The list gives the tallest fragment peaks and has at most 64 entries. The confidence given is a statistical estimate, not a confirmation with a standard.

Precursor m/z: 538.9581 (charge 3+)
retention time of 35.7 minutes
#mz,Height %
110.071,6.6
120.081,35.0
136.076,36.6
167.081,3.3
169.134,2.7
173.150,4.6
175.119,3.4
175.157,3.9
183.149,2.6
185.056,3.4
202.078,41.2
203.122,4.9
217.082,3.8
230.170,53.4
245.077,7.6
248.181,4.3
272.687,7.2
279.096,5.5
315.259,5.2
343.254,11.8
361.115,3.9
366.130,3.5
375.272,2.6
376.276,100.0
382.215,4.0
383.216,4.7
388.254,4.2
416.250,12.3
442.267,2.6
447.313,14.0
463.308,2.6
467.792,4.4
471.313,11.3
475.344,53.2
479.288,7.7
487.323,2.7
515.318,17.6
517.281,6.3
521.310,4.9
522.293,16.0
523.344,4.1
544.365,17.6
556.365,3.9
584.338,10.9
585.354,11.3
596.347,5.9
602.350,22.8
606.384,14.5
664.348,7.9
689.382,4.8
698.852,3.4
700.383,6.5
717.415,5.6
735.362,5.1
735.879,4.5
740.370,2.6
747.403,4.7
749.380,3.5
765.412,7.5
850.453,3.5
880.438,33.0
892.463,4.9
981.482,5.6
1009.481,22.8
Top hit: (tmt)-WVSYDEMVK(tmt) (prob. 0.99)
Modified residues: a TMT 6/10/11-plex tag on the N-terminus and a TMT 6/10/11-plex tag on K9; Precursor error: -0.3 ppm; Share of listed intensity explained: 58%; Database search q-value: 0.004
What each peak is: 376.276 -> y1 +K(tmt), 475.344 -> y2 +V, 606.384 -> y3 +M, 850.453 -> y5 +DE, 416.250 -> b1 +(tmt)-W, 515.318 -> b2 +V, 602.350 -> b3 +S, 765.412 -> b4 +Y, 880.438 -> b5 +D, 1009.481 -> b6 +E, 717.415 -> y4-H2O, 584.338 -> b3-H2O, 747.403 -> b4-H2O, 388.254 -> a1, 487.323 -> a2, 981.482 -> a6, 217.082 -> int DE-CO, 245.077 -> int DE, 279.096 -> int YD, 366.130 -> int SYD, 136.076 -> Y immonium, 230.170 -> cleaved tag

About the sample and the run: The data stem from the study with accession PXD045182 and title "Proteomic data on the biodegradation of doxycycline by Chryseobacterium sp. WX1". Organism: Chryseobacterium sp. P567. Sample details: strain: WX1; material: cells; time: 24 h; medium: doxycycline degradation medium. Enzyme used for proteolysis: trypsin. The measurements used Orbitrap Exploris 480 as the mass spectrometer and HCD for fragmentation.